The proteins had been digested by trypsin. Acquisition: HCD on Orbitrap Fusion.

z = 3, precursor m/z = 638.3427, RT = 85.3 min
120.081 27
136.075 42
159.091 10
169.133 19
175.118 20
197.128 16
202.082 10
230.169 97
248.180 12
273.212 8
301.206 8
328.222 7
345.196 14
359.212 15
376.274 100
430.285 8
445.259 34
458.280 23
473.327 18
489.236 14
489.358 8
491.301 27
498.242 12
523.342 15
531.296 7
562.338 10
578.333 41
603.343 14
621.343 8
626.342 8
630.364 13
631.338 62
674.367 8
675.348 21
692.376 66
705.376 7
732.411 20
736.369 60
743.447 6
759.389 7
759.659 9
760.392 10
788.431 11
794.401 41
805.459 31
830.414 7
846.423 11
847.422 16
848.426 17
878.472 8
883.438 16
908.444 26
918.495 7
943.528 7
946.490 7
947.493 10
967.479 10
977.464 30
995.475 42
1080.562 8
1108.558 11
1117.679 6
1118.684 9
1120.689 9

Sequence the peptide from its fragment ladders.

The 3+ precursor at m/z 638.3427 corresponds to a neutral mass of 1912.006 Da.

y-ion ladder, read starting at the C-terminus, from H2O plus a proton (19.018):
y1 376.274: +357.256 = K(+229.16)
y2 491.301: +115.027 = D
y3 578.333: +87.032 = S
y4 692.376: +114.043 = N
y5 805.459: +113.083 = L/I
Delta (MH+ - last y): 1107.55 = a gap (residues unknown)

Start at 1.007 (a proton) and follow the b series from the N-terminus:
b2 445.259: +444.252 = maybe N + T, or Q + S, after taking off the terminal +229.16; order not shown
b3 631.338: +186.079 = W
b4 794.401: +163.063 = Y
b5 908.444: +114.043 = N
b6 995.475: +87.031 = S
b7 1108.558: +113.083 = L/I

That gives [444.252]WYNSLLNSDK[+229.1629]; these steps do not settle the rest. Read L as L or I.

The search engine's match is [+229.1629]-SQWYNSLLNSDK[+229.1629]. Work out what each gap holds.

[+229.1629]-SQ accounts for the 444.252 gap (calc. 444.254).
Peptide mass: 1912.010 Da (calculated).

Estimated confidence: near certain, 99%
Annotation:
376.274  y1
230.169  intact tag
692.376  y4
631.338  b3
136.075  Y immonium
995.475  b6
794.401  b4
578.333  y3
445.259  b2
805.459  y5
977.464  b6-H2O
491.301  y2
908.444  b5
675.348  y4-NH3
603.343  a3
1108.558  b7
788.431  y5-NH3
159.091  W immonium
202.082  int NS
967.479  a6
674.367  y4-H2O
1080.562  a7